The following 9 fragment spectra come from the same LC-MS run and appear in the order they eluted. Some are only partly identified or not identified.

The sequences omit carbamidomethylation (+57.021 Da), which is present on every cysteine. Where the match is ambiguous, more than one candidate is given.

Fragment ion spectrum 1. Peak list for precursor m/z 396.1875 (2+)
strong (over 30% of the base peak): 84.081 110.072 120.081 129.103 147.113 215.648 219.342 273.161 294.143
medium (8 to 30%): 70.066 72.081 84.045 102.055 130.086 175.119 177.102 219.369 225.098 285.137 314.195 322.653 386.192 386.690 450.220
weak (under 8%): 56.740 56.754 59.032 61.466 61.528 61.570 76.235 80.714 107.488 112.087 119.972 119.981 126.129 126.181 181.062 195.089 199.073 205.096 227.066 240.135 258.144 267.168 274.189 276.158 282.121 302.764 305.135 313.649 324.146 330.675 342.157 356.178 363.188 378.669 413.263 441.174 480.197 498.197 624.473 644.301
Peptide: FGHSSEK (prob. 0.99)
Theoretical neutral mass: 790.3610 Da | Mass error: -0.7 ppm | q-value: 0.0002
Ion assignments:
84.045,imm. E-H2O
84.081,imm. K-NH3
102.055,imm. E
110.072,imm. H
120.081,imm. F
129.103,y1-H2O+
130.086,y1-NH3+
147.113,y1+
177.102,a2+
195.089,int(GH)
205.096,b2+
225.098,int(HS)
258.144,y2-H2O+
276.158,y2+
282.121,int(GHS)
285.137,y5-H2O++
294.143,y5++
313.649,y6-H2O++
322.653,y6++
324.146,b3-H2O+
342.157,b3+
363.188,y3+
441.174,int(HSSE)
450.220,y4+
644.301,y6+

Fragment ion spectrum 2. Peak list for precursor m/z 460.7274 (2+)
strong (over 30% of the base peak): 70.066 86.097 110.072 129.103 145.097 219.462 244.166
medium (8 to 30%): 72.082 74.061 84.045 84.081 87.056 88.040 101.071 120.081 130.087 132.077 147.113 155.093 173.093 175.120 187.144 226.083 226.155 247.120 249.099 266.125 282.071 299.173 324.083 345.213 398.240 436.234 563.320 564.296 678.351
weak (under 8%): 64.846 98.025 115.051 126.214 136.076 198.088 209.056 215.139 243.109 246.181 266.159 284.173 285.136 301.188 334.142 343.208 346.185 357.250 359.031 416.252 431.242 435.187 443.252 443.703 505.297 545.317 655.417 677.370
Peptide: NQDFATPK (prob. 0.99)
Theoretical neutral mass: 919.4399 Da | Mass error: +0.3 ppm | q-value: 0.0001
Ion assignments:
70.066,imm. P
74.061,imm. T
84.045,imm. Q-NH3
84.081,imm. K-NH3
87.056,a1+
88.040,imm. D
101.071,imm. Q
120.081,imm. F
129.103,y1-H2O+
130.087,y1-NH3+
147.113,y1+
226.083,b2-NH3+
226.155,y2-H2O+
243.109,b2+
244.166,y2+
334.142,int(DFA)
345.213,y3+
398.240,y4-H2O+
416.252,y4+
435.187,int(DFAT)
563.320,y5+
678.351,y6+

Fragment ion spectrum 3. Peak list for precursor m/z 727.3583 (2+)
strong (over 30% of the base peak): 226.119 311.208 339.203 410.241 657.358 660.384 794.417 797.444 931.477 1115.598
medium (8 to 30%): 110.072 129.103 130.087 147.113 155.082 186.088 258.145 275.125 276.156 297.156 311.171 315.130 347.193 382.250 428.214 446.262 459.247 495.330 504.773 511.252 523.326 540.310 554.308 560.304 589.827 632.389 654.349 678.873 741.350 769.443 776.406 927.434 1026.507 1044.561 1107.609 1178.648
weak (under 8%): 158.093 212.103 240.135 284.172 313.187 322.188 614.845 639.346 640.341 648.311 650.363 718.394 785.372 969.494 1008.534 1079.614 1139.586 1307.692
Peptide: NAELVWAQEEHK (prob. 0.90)
Theoretical neutral mass: 1452.6997 Da | Mass error: +1.6 ppm | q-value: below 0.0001
Ion assignments:
110.072,imm. H
129.103,y1-H2O+
130.087,y1-NH3+
147.113,y1+
158.093,a2+
186.088,b2+
284.172,y2+
315.130,b3+
428.214,b4+
741.350,y6+
927.434,y7+
1026.507,y8+
1139.586,y9+

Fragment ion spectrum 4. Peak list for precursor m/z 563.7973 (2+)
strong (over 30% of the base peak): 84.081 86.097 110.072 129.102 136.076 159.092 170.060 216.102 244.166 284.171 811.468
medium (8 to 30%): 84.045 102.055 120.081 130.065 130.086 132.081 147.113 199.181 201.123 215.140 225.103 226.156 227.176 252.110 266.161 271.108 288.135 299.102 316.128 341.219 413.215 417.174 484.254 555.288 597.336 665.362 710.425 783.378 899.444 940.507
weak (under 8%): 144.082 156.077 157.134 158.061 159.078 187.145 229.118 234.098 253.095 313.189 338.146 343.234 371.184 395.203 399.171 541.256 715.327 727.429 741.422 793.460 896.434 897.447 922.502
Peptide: WETLIAEHK (prob. 0.99)
Theoretical neutral mass: 1125.5819 Da | Mass error: -1.6 ppm | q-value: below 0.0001
Ion assignments:
84.045,imm. E-H2O
84.081,imm. K-NH3
86.097,imm. L/I
102.055,imm. E
110.072,imm. H
129.102,y1-H2O+
130.086,y1-NH3+
147.113,y1+
159.092,imm. W
187.145,int(TL-CO)
199.181,int(LI-CO)
215.140,int(TL)
227.176,int(LI)
266.161,y2-H2O+
284.171,y2+
288.135,a2+
316.128,b2+
338.146,int(AEH)
395.203,y3-H2O+
399.171,b3-H2O+
413.215,y3+
417.174,b3+
484.254,y4+
555.288,p-NH3++
597.336,y5+
710.425,y6+
793.460,y7-H2O+
811.468,y7+
922.502,y8-H2O+
940.507,y8+

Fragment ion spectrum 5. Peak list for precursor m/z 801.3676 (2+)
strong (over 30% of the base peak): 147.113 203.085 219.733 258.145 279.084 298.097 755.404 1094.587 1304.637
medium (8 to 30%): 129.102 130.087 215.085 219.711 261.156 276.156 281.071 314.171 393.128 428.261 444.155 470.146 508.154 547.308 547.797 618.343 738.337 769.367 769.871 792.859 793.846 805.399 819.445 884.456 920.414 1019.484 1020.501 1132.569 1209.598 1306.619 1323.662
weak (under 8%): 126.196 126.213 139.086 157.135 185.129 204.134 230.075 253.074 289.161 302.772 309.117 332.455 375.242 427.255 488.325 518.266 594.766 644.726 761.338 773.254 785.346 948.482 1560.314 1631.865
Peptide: MM(+15.99)NDPLEHATGIEK (prob. 0.60) or M(+15.99)MNDPLEHATGIEK (prob. 0.40)
The fragments leave the site open.
Ion assignments, taking the likeliest candidate:
129.102,y1-H2O+
130.087,y1-NH3+
147.113,y1+
215.085,b2-CH4SO+
258.145,y2-H2O+
276.156,y2+
279.084,b2+
393.128,b3+
444.155,b4-CH4SO+
508.154,b4+
547.308,y5+
547.797,y10++
618.343,y6+
755.404,y7+
769.367,p-CH4SO++
792.859,p-NH3++
884.456,y8+
1094.587,y10+
1209.598,y11+
1306.619,y12-NH3+
1323.662,y12+

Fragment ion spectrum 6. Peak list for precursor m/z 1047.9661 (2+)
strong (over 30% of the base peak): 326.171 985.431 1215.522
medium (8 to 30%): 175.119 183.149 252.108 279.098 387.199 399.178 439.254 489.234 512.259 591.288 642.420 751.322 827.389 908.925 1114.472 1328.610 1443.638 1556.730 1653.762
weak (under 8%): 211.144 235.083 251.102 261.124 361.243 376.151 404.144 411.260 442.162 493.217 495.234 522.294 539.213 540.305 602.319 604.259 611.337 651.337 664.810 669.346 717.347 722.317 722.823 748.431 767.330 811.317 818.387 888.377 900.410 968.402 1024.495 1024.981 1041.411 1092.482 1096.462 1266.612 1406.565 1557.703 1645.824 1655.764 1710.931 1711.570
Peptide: YDYPLDLTEPHCGFPDR (prob. 0.99)
Theoretical neutral mass: 2093.9153 Da | Mass error: +1.1 ppm | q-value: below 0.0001
Ion assignments:
175.119,y1+
183.149,int(PL-CO)
211.144,int(PL)
251.102,a2+
261.124,int(YP)
279.098,b2+
326.171,int(PLD)
376.151,int(DYP)
387.199,y3+
439.254,int(PLDL)
442.162,b3+
489.234,int(DYPL)
493.217,y8++
539.213,b4+
540.305,int(PLDLT)
591.288,y5+
664.810,y11++
669.346,int(PLDLTE)
722.317,y12++
722.823,y12++ isotope
751.322,y6+
767.330,b6+
818.387,y14-H2O++
827.389,y14++
888.377,y7+
900.410,y15-NH3++
908.925,y15++
968.402,y8-NH3+
985.431,y8+
1092.482,b9-H2O+
1096.462,y9-H2O+
1114.472,y9+
1215.522,y10+
1328.610,y11+
1443.638,y12+
1556.730,y13+
1653.762,y14+

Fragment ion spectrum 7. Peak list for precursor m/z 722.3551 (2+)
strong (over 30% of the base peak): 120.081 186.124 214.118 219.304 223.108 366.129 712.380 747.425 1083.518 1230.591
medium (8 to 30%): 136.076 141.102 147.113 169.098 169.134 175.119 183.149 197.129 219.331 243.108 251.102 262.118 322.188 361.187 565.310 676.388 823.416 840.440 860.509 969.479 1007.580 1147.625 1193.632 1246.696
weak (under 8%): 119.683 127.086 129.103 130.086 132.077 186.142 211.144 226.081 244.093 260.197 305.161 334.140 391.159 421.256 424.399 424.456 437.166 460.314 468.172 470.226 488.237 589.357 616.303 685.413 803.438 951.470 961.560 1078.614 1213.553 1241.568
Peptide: NVFNEQFGSVFR (prob. 0.99)
Theoretical neutral mass: 1442.6943 Da | Mass error: +1.0 ppm | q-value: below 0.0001
Ion assignments:
120.081,imm. F
175.119,y1+
186.124,a2+
214.118,b2+
226.081,int(NE-H2O)
244.093,int(NE)
262.118,int(FN)
305.161,y2-NH3+
322.188,y2+
361.187,b3+
391.159,int(FNE)
421.256,y3+
565.310,y5+
712.380,y6+
823.416,y7-NH3+
840.440,y7+
951.470,y8-H2O+
969.479,y8+
1083.518,y9+
1213.553,y10-NH3+
1230.591,y10+
Likely also present: SYDAFLASESLIK/2 at m/z 722.37, with y1+ 147.113, b2+ 251.102, y2+ 260.197, b3+ 366.129, b4+ 437.166, y4+ 460.314, y5+ 589.357, y6+ 676.388, y7+ 747.425, y8+ 860.509, y9+ 1007.580, y10+ 1078.614

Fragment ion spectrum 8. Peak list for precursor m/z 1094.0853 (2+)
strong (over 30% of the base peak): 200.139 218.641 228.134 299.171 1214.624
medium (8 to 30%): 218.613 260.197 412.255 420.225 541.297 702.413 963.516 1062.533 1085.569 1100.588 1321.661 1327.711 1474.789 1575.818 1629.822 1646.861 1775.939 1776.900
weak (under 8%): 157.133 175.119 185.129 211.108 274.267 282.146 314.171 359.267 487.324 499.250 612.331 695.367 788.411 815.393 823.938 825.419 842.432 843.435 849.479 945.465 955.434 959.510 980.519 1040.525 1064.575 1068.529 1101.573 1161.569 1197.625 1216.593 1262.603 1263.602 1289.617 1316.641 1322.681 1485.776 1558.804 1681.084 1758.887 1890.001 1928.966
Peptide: NLAIEATFINHNFSQQVLK (prob. 0.99)
Theoretical neutral mass: 2186.1484 Da | Mass error: +3.5 ppm | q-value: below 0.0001
Ion assignments:
157.133,int(LA-CO)
185.129,int(LA)
200.139,a2+
211.108,b2-NH3+
228.134,b2+
260.197,y2+
282.146,b3-NH3+
299.171,b3+
314.171,int(AIE)
359.267,y3+
412.255,b4+
487.324,y4+
541.297,b5+
612.331,b6+
695.367,b7-H2O+
702.413,y6+
788.411,y13++
823.938,y14++
842.432,b8-H2O+
843.435,b8-NH3+
849.479,y7+
963.516,y8+
980.519,y17++
1085.569,p-NH3++
1100.588,y9+
1214.624,y10+
1321.661,b12-NH3+
1327.711,y11+
1474.789,y12+
1558.804,y13-NH3+
1575.818,y13+
1629.822,y14-NH3+
1646.861,y14+
1758.887,y15-NH3+

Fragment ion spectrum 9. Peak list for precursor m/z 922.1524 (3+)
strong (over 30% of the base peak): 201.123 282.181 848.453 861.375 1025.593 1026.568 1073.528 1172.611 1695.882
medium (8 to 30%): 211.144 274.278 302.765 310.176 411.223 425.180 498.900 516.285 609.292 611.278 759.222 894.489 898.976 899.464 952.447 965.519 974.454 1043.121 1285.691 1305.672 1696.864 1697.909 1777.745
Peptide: VTVFNYMITPIEAIVVLHDSPDYK (prob. 0.90)
Theoretical neutral mass: 2763.4193 Da | Mass error: +5.8 ppm | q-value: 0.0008
Ion assignments:
201.123,b2+
211.144,int(PI)
282.181,b3-H2O+
310.176,y2+
411.223,int(PIEA)
425.180,int(FNY)
609.292,y5+
848.453,y15++
861.375,y7+
898.976,y16++
974.454,y8+
1073.528,y9+
1172.611,y10+
1285.691,y11+
1695.882,y15+

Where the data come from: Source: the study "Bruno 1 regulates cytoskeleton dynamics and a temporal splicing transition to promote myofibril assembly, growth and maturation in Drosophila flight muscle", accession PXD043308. Biological source: Drosophila melanogaster. Peptides were produced with trypsin as the protease. Recorded with HCD fragmentation (instrument: Q Exactive HF).